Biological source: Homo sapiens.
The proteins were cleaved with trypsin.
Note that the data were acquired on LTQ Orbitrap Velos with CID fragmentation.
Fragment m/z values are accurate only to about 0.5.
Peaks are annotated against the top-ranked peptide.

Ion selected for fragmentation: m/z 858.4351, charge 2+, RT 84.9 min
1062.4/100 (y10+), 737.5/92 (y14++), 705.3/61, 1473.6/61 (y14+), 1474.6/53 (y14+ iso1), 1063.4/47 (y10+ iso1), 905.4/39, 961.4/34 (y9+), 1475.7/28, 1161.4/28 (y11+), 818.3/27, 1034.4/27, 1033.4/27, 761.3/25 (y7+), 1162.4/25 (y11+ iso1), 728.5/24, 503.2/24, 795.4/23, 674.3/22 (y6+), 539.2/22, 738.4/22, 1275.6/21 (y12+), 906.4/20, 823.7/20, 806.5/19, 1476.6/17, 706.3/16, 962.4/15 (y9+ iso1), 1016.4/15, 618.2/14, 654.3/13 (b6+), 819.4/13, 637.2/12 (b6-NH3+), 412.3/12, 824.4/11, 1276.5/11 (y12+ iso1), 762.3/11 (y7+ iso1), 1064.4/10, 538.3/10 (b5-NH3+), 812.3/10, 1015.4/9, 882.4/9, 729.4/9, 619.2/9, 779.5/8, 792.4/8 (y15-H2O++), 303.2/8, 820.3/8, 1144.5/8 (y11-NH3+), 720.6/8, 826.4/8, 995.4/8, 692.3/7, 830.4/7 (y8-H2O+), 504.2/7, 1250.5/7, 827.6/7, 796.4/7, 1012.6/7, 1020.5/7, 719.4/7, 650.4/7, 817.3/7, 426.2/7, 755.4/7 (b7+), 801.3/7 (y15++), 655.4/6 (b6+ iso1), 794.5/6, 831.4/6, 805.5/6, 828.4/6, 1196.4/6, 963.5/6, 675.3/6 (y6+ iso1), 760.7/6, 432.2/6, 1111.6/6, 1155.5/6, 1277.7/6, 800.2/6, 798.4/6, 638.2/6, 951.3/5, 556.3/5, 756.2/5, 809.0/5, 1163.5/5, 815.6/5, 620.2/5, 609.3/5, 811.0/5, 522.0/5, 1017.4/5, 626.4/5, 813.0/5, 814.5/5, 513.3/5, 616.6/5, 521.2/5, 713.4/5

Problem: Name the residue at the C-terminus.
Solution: R, that is, arginine.

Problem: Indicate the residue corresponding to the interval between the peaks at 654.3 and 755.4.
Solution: Observed 101.1, residue mass 101.0, matched to threonine (T).

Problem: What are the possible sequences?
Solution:
- NQPTNVTLSSGFVADR(+10) (almost certain, 99%)

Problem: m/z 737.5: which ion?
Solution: You are looking at y14++ at m/z 737.5, which corresponds to the last 14 residues (PTNVTLSSGFVADR), charge 2+.

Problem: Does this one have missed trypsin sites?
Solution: No missed sites.